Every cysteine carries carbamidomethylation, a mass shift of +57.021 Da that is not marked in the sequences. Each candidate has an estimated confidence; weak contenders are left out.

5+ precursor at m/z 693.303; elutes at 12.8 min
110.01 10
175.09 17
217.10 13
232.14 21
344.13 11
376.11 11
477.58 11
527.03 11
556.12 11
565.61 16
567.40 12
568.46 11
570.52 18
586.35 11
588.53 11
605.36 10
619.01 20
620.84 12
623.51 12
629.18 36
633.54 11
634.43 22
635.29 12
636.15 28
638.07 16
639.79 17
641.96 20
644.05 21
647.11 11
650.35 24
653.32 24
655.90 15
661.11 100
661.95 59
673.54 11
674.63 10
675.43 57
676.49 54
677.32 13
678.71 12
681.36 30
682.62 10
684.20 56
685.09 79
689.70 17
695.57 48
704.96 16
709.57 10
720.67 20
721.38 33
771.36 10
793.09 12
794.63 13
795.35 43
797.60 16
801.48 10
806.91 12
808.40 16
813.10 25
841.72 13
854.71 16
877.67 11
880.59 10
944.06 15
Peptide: TDAPAKHDEHDSHHGTNNFYHM(ox)PSHHSPSR, probability 90%
Modifications: oxidation on M22; Chemical formula: C145H204N50O49S; Share of listed intensity explained: 8%; Bonds covered: 4 of 29; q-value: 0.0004; Neutral mass: 3461.479 Da; Residues the ladder does not order: T1-D2, A3-H7, D8-H14, G15-S29
Marked peaks:
110.01 10 immonium H
175.09 17 y1
217.10 13 b2
232.14 21 n/a
344.13 11 n/a
376.11 11 n/a
477.58 11 n/a
527.03 11 n/a
556.12 11 n/a
565.61 16 n/a
567.40 12 n/a
568.46 11 n/a
570.52 18 n/a
586.35 11 n/a
588.53 11 n/a
605.36 10 n/a
619.01 20 n/a
620.84 12 n/a
623.51 12 n/a
629.18 36 y16 3+
633.54 11 n/a
634.43 22 n/a
635.29 12 n/a
636.15 28 n/a
638.07 16 n/a
639.79 17 n/a
641.96 20 n/a
644.05 21 n/a
647.11 11 n/a
650.35 24 n/a
653.32 24 n/a
655.90 15 n/a
661.11 100 n/a
661.95 59 n/a
673.54 11 n/a
674.63 10 n/a
675.43 57 n/a
676.49 54 n/a
677.32 13 n/a
678.71 12 n/a
681.36 30 n/a
682.62 10 n/a
684.20 56 n/a
685.09 79 n/a
689.70 17 n/a
695.57 48 n/a
704.96 16 n/a
709.57 10 n/a
720.67 20 n/a
721.38 33 b7
771.36 10 n/a
793.09 12 n/a
794.63 13 n/a
795.35 43 n/a
797.60 16 n/a
801.48 10 n/a
806.91 12 n/a
808.40 16 n/a
813.10 25 n/a
841.72 13 n/a
854.71 16 n/a
877.67 11 n/a
880.59 10 n/a
944.06 15 n/a

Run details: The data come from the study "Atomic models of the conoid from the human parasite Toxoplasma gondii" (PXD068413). Organism(s): Toxoplasma gondii. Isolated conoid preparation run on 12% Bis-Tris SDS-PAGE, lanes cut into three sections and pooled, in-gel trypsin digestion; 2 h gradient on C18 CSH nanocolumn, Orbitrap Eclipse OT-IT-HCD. For digestion, trypsin was used. Data acquired on Orbitrap Eclipse. Fragment tolerance: 0.5 m/z.